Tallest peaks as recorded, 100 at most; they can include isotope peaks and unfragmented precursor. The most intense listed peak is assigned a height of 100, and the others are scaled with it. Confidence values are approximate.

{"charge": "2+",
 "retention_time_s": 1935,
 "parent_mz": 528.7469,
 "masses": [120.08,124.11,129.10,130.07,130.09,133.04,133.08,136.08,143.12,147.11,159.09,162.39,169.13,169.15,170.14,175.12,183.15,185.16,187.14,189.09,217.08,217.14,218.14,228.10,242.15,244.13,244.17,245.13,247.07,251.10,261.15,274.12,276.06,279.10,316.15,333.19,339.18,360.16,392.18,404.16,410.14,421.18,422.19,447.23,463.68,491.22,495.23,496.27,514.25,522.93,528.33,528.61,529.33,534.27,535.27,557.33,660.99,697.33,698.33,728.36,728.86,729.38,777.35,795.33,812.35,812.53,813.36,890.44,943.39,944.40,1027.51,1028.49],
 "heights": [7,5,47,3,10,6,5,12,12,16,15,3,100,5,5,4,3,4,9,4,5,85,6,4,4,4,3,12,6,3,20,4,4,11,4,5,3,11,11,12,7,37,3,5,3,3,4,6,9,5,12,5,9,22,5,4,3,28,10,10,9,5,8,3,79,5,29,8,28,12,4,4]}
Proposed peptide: LMDYLC(+57.02)NK (firm)
PTMs: carbamidomethylation on C6 | Calculated monoisotopic mass: 1055.4780 Da | Precursor mass error: +1.2 ppm | Explained intensity: 62% | Protein match: Eukaryotic translation initiation factor 3 subunit C (eif-3.C, O02328) | Location: 505-512 | Taxon: Caenorhabditis elegans | Precursor neutral mass: 1055.479 Da
Peak labels:
129.10: y(1)-H2O
130.09: y(1)-NH3
133.04: imm C(cam)
136.08: imm Y
147.11: y(1)
217.14: a(2)
218.14: a(2) M+1
244.13: y(2)-NH3
245.13: b(2)
247.07: internal MD
251.10: internal DY-CO
261.15: y(2)
274.12: internal LC(+57.02)
279.10: internal DY
360.16: b(3)
392.18: internal DYL
404.16: y(3)-NH3
410.14: internal MDY
421.18: y(3)
422.19: y(3) M+1
534.27: y(4)
535.27: y(4) M+1
697.33: y(5)
698.33: y(5) M+1
795.33: y(6)-NH3
812.35: y(6)
813.36: y(6) M+1
943.39: y(7)
944.40: y(7) M+1

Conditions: This sample is of Caenorhabditis elegans origin. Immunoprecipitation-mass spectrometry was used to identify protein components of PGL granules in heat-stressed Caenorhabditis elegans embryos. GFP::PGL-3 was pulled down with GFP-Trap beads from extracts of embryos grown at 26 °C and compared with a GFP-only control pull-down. Sample conditions: material: embryos; treatment: heat stress (26 °C); extract: GFP-Trap immunoprecipitation. The peptides come from proteins digested with trypsin. These are HCD spectra acquired on Orbitrap Exploris 480.